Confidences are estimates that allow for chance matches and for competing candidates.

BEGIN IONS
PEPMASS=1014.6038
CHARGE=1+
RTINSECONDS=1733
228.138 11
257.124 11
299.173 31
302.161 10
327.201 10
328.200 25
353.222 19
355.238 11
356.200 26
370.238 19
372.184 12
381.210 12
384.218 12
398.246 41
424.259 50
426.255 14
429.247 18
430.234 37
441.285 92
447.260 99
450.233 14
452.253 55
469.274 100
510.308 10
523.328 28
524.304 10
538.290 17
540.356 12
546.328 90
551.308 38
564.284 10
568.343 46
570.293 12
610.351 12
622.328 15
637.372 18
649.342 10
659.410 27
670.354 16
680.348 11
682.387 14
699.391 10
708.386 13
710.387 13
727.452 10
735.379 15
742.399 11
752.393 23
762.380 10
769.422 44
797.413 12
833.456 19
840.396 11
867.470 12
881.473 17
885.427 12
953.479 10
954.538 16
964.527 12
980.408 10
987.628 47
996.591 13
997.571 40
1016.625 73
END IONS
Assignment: AVANIVNSVK
Conf.: confident
Competing matches: -
PTMs: none
Elemental formula: C44H79N13O14
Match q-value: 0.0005
What each peak is:
299.173 internal ANI
327.201 internal NIV
328.200 a4
356.200 b4
398.246 internal VANI
429.247 y4-H2O
441.285 a5
447.260 y4
452.253 b5-NH3
469.274 b5
540.356 a6
546.328 y5
551.308 b6-NH3
568.343 b6
659.410 y6
682.387 b7
752.393 b8-NH3
769.422 b8
996.591 prec-H2O
997.571 prec-NH3

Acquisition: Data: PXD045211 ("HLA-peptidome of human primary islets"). This sample is of Homo sapiens origin. Recorded for this sample: material: pancreatic islets; clinical group: non-diabetic donor; treatment: none (untreated); extract: HLA class I-bound peptides (W6/32 immunoprecipitation). Peptides analyzed as is, no protease digest. Spectra from timsTOF SCP.